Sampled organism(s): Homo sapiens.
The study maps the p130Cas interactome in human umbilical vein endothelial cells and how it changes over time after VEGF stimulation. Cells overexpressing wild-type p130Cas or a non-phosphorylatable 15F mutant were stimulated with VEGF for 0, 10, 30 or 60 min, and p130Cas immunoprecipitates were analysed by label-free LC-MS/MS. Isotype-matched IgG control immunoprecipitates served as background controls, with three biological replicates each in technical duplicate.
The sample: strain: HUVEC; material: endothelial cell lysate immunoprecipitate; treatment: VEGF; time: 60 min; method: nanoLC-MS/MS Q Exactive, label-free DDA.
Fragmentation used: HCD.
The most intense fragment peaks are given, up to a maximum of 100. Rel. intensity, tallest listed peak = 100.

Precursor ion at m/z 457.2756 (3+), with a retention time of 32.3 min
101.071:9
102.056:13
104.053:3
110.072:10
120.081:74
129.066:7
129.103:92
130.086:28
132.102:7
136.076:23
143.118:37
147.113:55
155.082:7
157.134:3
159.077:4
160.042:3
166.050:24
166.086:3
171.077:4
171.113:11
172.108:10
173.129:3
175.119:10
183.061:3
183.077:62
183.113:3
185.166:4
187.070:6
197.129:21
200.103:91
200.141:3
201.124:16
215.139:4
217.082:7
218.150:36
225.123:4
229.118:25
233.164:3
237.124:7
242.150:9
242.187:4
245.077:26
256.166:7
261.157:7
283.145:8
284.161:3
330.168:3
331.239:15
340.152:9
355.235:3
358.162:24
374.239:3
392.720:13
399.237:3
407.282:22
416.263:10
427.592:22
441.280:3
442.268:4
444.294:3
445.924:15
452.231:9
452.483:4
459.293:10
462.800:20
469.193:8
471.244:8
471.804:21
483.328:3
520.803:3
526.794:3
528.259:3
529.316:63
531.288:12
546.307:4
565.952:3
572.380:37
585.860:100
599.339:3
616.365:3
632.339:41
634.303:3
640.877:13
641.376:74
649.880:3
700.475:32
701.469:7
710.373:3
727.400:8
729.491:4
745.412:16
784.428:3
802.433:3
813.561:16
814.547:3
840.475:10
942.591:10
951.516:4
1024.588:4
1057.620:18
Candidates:
1. AQIDELKLQLAK (very high, 99%)
Chemical formula: C61H108N16O19
Explained intensity: 65%
Bond coverage: 11 of 11
Source protein: Myosin-10 (MYH10, P35580)
Species: Homo sapiens
Explained peaks: y10++ 585.860; y1-H2O+ 129.103; b2+ 200.103; y11-NH3++ 641.376; y9++ 529.316; b2-NH3+ 183.077; y1+ 147.113; y5+ 572.380; y2+ 218.150; y6+ 700.475; y1-NH3+ 130.086; DE internal 245.077; ID internal 229.118; IDE internal 358.162; y7++ 407.282; y8++ 471.804; y8-H2O++ 462.800; y9+ 1057.620; y7+ 813.561; y2-NH3+ 201.124; y3+ 331.239; y11-H2O++ 640.877; imm E 102.056; a2+ 172.108; y4+ 459.293; y8+ 942.591; imm Q 101.071; QI internal 242.150; IDE-H2O internal 340.152; IDEL internal 471.244; DE-CO internal 217.082; LK internal 242.187; y4-NH3+ 442.268; LKLQ internal 483.328; y11++ 649.880; y9-NH3++ 520.803; y2-H2O+ 200.141; y4-H2O+ 441.280; LQL internal 355.235